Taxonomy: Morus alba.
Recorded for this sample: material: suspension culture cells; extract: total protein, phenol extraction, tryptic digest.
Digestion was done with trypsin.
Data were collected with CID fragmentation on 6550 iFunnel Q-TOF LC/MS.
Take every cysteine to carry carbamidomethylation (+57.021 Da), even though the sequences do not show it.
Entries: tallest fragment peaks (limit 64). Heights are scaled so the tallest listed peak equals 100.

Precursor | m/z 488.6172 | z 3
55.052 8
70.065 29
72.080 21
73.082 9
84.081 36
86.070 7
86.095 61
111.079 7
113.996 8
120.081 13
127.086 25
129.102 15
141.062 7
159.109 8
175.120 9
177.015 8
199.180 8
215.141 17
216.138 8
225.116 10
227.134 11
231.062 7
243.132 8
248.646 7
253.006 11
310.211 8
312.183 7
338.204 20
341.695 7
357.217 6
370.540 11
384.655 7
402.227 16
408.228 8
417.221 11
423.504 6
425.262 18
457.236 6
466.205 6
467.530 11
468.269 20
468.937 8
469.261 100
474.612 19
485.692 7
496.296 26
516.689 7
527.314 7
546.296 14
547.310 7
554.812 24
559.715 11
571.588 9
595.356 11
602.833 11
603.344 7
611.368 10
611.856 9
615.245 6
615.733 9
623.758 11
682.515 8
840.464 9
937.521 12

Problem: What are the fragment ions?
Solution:
- 175.120: y1
- 312.183: y2
- 425.262: y3
- 496.296: y4
- 595.356: y5
- 840.464: y8
- 937.521: y9
- 469.261: y9 2+
- 554.812: y10 2+
- 611.368: y11 2+
- 243.132: b2
- 527.314: b4
- 408.228: y3-NH3
- 546.296: y10-NH3 2+
- 602.833: y11-NH3 2+
- 338.204: b3-H2O
- 215.141: a2
- 70.065: immonium P
- 72.080: immonium V
- 86.095: immonium L/I

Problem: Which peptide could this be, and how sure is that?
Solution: ELLK[Carbamyl]PSASVALHR
ID confidence: fairly high, 90%

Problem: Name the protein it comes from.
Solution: 26S protease regulatory subunit 6B-like protein (L484_018812, W9R6T4, Morus notabilis), residues 124 to 136.

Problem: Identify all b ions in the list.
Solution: b2 and b4.

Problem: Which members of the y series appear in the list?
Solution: y1, y2, y3, y4, y5, y8, y9, y10 and y11.

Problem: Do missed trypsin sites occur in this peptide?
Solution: Count: 0.